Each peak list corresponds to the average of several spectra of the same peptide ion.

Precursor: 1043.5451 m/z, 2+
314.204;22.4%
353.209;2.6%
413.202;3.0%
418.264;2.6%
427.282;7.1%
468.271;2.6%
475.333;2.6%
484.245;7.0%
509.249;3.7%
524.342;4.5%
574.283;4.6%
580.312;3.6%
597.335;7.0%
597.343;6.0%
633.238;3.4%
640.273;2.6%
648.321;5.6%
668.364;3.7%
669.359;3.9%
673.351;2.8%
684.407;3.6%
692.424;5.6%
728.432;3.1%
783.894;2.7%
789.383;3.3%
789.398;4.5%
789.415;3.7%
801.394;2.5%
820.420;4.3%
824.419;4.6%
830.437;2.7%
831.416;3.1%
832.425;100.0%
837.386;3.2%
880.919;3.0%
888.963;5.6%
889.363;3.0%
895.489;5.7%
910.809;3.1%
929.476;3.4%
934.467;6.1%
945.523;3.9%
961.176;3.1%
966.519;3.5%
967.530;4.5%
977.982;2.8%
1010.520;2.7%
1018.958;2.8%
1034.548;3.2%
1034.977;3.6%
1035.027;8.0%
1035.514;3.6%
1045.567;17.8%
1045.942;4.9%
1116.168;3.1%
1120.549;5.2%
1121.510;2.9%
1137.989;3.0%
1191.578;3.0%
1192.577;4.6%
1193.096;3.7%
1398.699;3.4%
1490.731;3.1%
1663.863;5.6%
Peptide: VAQNALAQVAWNFVNDGLR
Estimated confidence: 99%
Mods: none
Monoisotopic mass: 2085.0756 Da
Share of listed intensity explained: 20%
Cleavages seen: 10 of 18
Peak assignments:
314.204;22.4% = ?
353.209;2.6% = ?
413.202;3.0% = b4
418.264;2.6% = ?
427.282;7.1% = ?
468.271;2.6% = ?
475.333;2.6% = ?
484.245;7.0% = b5
509.249;3.7% = ?
524.342;4.5% = ?
574.283;4.6% = y5
580.312;3.6% = b6-NH3
597.335;7.0% = b6
597.343;6.0% = ?
633.238;3.4% = ?
640.273;2.6% = ?
648.321;5.6% = ?
668.364;3.7% = b7
669.359;3.9% = ?
673.351;2.8% = y6
684.407;3.6% = ?
692.424;5.6% = ?
728.432;3.1% = ?
783.894;2.7% = ?
789.383;3.3% = ?
789.398;4.5% = ?
789.415;3.7% = ?
801.394;2.5% = ?
820.420;4.3% = y7
824.419;4.6% = ?
830.437;2.7% = ?
831.416;3.1% = ?
832.425;100.0% = ?
837.386;3.2% = ?
880.919;3.0% = ?
888.963;5.6% = ?
889.363;3.0% = ?
895.489;5.7% = b9
910.809;3.1% = ?
929.476;3.4% = ?
934.467;6.1% = y8
945.523;3.9% = ?
961.176;3.1% = ?
966.519;3.5% = b10
967.530;4.5% = ?
977.982;2.8% = ?
1010.520;2.7% = ?
1018.958;2.8% = ?
1034.548;3.2% = prec-H2O²⁺
1034.977;3.6% = ?
1035.027;8.0% = prec-NH3²⁺
1035.514;3.6% = prec-NH3²⁺ 13C
1045.567;17.8% = ?
1045.942;4.9% = ?
1116.168;3.1% = ?
1120.549;5.2% = y9
1121.510;2.9% = ?
1137.989;3.0% = ?
1191.578;3.0% = y10
1192.577;4.6% = ?
1193.096;3.7% = ?
1398.699;3.4% = ?
1490.731;3.1% = ?
1663.863;5.6% = ?

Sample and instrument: The biological material was derived from Zea mays. Fragmentation mode: CID.